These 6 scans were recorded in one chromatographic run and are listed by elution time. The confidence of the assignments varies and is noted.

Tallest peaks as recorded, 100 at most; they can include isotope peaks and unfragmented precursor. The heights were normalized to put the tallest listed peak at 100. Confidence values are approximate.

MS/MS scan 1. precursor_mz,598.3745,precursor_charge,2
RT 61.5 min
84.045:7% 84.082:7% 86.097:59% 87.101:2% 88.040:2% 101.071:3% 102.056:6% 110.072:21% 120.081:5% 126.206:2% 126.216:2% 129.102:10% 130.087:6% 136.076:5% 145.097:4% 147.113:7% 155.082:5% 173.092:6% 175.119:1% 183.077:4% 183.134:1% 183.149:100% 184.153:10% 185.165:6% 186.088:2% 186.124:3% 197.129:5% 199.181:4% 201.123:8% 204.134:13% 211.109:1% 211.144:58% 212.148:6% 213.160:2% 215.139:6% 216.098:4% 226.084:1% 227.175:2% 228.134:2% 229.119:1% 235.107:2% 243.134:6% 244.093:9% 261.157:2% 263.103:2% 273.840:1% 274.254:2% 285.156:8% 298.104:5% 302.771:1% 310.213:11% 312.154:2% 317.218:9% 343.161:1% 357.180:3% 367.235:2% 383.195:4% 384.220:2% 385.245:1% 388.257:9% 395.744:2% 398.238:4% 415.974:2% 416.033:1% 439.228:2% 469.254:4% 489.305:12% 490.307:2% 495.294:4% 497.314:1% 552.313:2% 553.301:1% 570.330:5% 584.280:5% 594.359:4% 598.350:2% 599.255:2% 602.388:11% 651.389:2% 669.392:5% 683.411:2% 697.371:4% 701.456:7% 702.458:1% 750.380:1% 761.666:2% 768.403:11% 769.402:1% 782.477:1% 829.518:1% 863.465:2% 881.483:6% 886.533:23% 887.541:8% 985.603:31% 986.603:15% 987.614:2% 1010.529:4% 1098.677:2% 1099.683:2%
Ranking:
1. PIVGQVITALGK: 99%
Marked peaks: 147.11 y1+; 204.13 y2+; 317.22 y3+; 388.26 y4+; 489.31 y5+; 602.39 y6+; 701.46 y7+; 829.52 y8+; 886.53 y9+; 985.60 y10+; 1098.68 y11+; 211.14 b2+; 310.21 b3+; 367.24 b4+; 495.29 b5+; 594.36 b6+; 129.10 y1-H2O+; 130.09 y1-NH3+; 186.12 y2-H2O+; 183.15 a2+; 145.10 internal TA-CO; 155.08 internal TA-H2O; 173.09 internal TA; 185.17 internal IV-CO; 186.09 internal GQ; 197.13 internal IT-H2O; 213.16 internal IV; 215.14 internal IT; 228.13 internal QV; 285.16 internal VGQ; 385.25 internal VITA; 398.24 internal IVGQ; 84.05 Imm-Q-NH3; 84.08 Imm-K-NH3; 86.10 Imm-L/I; 101.07 Imm-Q; 87.10 Imm-L/I isotope; 184.15 a2+ isotope; 212.15 b2+ isotope; 490.31 y5+ isotope; 702.46 y7+ isotope; 887.54 y9+ isotope; 986.60 y10+ isotope; 987.61 y10+ 2nd isotope; 1099.68 y11+ isotope

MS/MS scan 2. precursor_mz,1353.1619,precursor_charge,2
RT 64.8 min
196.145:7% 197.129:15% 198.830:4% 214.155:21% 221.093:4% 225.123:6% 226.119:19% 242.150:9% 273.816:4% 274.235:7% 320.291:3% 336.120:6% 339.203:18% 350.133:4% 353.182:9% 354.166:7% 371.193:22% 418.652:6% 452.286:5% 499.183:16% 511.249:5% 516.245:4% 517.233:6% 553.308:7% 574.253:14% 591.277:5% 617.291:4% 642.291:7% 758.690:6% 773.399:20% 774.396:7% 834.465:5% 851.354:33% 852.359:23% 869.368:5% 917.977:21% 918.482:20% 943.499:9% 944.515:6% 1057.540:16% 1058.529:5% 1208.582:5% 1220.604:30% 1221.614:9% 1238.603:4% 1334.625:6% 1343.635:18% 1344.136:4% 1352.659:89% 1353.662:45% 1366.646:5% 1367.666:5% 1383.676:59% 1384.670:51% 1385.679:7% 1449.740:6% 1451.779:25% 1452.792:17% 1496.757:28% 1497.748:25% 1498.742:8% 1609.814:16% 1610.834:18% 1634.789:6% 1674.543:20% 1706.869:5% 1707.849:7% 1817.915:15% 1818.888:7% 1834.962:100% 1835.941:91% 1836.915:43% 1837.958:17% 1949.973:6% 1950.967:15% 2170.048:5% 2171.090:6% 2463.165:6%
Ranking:
1. QIEYGYDPQLIYYNGIGYSYRK picked at isotope +2: 99%
Marked peaks: 553.31 y4+; 773.40 y6+; 943.50 y8+; 1057.54 y9+; 1220.60 y10+; 1383.68 y11+; 1496.76 y12+; 1834.96 y15+; 917.98 y15++; 1949.97 y16+; 2170.05 y18+; 242.15 b2+; 371.19 b3+; 591.28 b5+; 869.37 b7+; 1366.65 y11-NH3+; 1817.92 y15-NH3+; 225.12 b2-NH3+; 353.18 b3-H2O+; 354.17 b3-NH3+; 516.25 b4-H2O+; 517.23 b4-NH3+; 574.25 b5-NH3+; 851.35 b7-H2O+; 214.16 a2+; 1343.64 parent-NH3++; 221.09 internal YG; 226.12 internal PQ; 336.12 internal GYD; 339.20 internal PQL; 350.13 internal EYG; 452.29 internal PQLI; 499.18 internal YGYD; 774.40 y6+ isotope; 852.36 b7-H2O+ isotope; 918.48 y15++ isotope; 1221.61 y10+ isotope; 1344.14 parent-NH3++ isotope; 1384.67 y11+ isotope; 1385.68 y11+ 2nd isotope; 1497.75 y12+ isotope; 1498.74 y12+ 2nd isotope; 1950.97 y16+ isotope

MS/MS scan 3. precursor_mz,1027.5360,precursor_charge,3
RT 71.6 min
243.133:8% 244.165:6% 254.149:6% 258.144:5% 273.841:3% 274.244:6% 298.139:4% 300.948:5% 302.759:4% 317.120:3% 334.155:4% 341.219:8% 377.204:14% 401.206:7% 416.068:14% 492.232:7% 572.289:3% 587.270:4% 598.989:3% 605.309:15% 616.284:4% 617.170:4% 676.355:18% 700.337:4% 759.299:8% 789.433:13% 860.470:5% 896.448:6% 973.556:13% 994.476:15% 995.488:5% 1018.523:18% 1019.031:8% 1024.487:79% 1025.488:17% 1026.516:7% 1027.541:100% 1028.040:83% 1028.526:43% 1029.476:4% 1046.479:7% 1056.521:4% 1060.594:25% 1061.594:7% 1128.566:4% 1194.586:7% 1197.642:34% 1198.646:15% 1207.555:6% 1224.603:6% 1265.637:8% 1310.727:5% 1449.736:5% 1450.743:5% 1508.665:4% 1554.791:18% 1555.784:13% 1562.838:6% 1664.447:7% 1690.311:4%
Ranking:
1. VTVAEEGARGLAKGWFPTLLGYSAQGLC[+57.0215]K picked at isotope +1: 50%
Marked peaks: 605.31 y5+; 676.36 y6+; 492.23 y9++; 1554.79 y14+; 1197.64 y22++; 896.45 b9-NH3+; 401.21 internal TVAE; 1555.78 y14+ isotope

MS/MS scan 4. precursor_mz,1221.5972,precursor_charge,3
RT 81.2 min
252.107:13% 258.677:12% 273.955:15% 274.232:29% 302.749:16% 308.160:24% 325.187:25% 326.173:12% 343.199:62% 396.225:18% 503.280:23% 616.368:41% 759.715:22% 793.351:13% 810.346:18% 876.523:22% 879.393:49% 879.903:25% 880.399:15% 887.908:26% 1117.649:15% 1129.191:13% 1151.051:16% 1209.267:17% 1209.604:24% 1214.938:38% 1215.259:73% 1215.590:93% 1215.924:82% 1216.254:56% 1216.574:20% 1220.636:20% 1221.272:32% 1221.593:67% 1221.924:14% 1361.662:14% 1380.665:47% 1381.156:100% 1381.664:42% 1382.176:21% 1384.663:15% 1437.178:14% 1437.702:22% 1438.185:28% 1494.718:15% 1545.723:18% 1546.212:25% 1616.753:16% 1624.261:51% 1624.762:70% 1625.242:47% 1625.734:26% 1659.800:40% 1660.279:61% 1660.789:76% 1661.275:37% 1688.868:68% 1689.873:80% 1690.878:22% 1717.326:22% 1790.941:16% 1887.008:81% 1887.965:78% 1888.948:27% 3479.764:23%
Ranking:
1. QTIAGTTDLPC[+57.0215]EITHNPTPTEDEIQFILNEIK plus an aluminium ion in place of three protons (+23.958 Da), site not determined: 40%
Marked peaks: 503.28 y4+; 616.37 y5+; 876.52 y7+; 1117.65 y9+; 1688.87 y14+; 1887.01 y16+; 1438.19 y24++; 1625.24 y28++; 1717.33 y30++; 343.20 b3+; 1616.75 y28-NH3++; 325.19 b3-H2O+; 326.17 b3-NH3+; 396.23 b4-H2O+; 1221.59 parent+++; 1221.92 parent+++ isotope; 1625.73 y28++ isotope; 1689.87 y14+ isotope; 1690.88 y14+ 2nd isotope

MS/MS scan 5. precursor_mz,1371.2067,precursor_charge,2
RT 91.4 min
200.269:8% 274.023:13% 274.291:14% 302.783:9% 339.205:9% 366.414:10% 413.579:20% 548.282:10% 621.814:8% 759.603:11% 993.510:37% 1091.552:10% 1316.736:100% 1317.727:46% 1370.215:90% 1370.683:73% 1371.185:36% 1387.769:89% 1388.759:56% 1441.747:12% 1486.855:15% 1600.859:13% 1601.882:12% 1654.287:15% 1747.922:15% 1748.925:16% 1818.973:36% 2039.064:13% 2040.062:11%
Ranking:
1. DDTLSGLGYAFNVAPLLGASASFIANR picked at isotope +1: 90%
Marked peaks: 993.51 y10+; 1316.74 y13+; 1387.77 y14+; 1486.86 y15+; 1600.86 y16+; 1818.97 y18+; 2039.06 y20+; 1747.92 b17+; 1748.93 b17+ isotope; 2040.06 y20+ isotope

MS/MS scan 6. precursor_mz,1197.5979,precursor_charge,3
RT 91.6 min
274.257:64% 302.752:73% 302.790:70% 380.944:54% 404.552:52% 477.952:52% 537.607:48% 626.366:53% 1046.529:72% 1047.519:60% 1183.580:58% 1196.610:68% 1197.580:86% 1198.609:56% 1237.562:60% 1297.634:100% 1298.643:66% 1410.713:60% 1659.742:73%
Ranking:
1. EGVNFSHDM[+15.9949]WTVGLITYVLLGGHNPFLGIDDR picked at isotope +2: 60%
Marked peaks: 1046.53 y9+; 1183.58 y10+; 1297.63 y12+; 1410.71 y13+; 1298.64 y12+ isotope

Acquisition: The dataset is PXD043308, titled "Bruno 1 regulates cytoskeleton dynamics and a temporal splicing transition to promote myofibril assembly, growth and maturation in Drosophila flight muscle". The material is from Drosophila melanogaster. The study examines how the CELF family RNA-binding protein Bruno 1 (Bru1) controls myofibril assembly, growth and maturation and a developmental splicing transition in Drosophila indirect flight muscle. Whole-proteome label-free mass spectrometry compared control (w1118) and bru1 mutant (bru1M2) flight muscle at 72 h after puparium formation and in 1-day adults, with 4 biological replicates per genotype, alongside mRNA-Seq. Experimental condition: material: flight muscle. Proteins were proteolysed with trypsin. The instrument was Q Exactive HF, and the fragmentation method was HCD.